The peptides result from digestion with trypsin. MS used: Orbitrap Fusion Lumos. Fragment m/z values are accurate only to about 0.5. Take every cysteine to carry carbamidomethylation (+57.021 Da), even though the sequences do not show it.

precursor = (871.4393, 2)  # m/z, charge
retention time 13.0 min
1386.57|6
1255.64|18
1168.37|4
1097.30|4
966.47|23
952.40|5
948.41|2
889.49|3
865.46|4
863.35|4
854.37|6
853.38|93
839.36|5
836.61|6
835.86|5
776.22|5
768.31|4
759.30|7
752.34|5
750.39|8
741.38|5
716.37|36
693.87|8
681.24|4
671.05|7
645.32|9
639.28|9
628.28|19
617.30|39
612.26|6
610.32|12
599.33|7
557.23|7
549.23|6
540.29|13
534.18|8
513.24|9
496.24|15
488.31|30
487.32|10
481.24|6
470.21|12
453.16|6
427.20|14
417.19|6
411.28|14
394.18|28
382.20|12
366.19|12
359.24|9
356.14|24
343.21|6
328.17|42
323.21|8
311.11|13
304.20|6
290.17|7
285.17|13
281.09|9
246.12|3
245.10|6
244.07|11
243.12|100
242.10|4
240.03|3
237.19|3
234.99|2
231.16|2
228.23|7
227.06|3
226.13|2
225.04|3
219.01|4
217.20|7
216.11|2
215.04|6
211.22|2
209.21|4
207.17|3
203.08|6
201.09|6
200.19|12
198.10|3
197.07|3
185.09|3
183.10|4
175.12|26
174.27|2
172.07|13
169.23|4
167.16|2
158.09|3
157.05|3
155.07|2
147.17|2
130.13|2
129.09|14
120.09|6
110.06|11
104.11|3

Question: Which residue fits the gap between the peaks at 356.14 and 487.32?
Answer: Peak-to-peak difference 131.18; matches methionine (M), residue mass 131.04.

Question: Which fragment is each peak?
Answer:
104.11: immonium M
110.06: immonium H
129.09: b2
157.05: y1-H2O
158.09: y1-NH3
175.12: y1
215.04: a3
225.04: b3-H2O
243.12: b3
304.20: y2
328.17: a4
356.14: b4
417.19: y3
470.21: b5-NH3 or y4-H2O
487.32: b5
488.31: y4
540.29: y9-H2O++
557.23: b6-NH3
599.33: y5-H2O
617.30: y5
628.28: b7-NH3
645.32: b7
693.87: y12++
716.37: y6
750.39: y13++
759.30: b8-NH3
835.86: y15++
853.38: y7
854.37: y7 isotope
889.49: b9
966.47: y8
1255.64: y11

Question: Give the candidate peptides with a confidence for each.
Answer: AGNLMSAMLHVEALER
Posterior probability: 99%
Could also be: -

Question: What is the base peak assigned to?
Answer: m/z 243.12 is b3: the first 3 residues (AGN), charge 1+.

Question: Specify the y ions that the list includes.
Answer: y1, y2, y3, y4, y5, y6, y7, y8, y11, y12, y13 and y15.

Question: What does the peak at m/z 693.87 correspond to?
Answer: The peak at m/z 693.87 is assigned to y12++, which represents the last 12 residues (MSAMLHVEALER), charge 2+.